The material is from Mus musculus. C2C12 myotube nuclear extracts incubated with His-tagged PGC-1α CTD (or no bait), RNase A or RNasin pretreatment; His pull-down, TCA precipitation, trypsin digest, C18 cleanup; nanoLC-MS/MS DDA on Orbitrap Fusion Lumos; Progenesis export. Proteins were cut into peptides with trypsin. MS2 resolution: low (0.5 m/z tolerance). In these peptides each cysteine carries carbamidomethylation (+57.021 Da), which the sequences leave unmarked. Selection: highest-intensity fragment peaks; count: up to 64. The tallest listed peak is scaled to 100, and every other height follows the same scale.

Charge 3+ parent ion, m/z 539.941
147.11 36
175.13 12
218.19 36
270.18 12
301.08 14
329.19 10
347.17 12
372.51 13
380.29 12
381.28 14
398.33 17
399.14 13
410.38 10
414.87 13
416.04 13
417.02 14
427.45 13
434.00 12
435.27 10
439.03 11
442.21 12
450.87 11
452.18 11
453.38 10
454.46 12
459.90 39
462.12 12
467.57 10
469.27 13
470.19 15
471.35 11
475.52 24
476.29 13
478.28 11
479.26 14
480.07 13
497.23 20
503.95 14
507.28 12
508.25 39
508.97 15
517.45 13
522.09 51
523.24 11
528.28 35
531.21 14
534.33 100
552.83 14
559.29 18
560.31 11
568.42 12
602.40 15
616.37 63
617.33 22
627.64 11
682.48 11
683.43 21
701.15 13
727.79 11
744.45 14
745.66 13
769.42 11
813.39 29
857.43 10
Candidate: QGTKVADSSKGPDEAK
Confidence: 0.99
Mods: none; Theoretical neutral mass: 1616.8006 Da; Explained intensity: 40%; Cleavages seen: 10 of 15; Protein's organism: Mus musculus; Order not fixed by the main ion series: Q1-K4, P12-D13
Explained peaks: 147.11 is y1, 218.19 is y2, 347.17 is y3, 559.29 is y5, 616.37 is y6, 744.45 is y7, 459.90 is y9^2, 517.45 is y10^2, 552.83 is y11^2, 602.40 is y12^2, 701.15 is b14^2, 508.25 is y10-H2O^2, 270.18 is b3-NH3, 769.42 is b8-H2O, 534.33 is precursor-H2O^3, 617.33 is y6 13C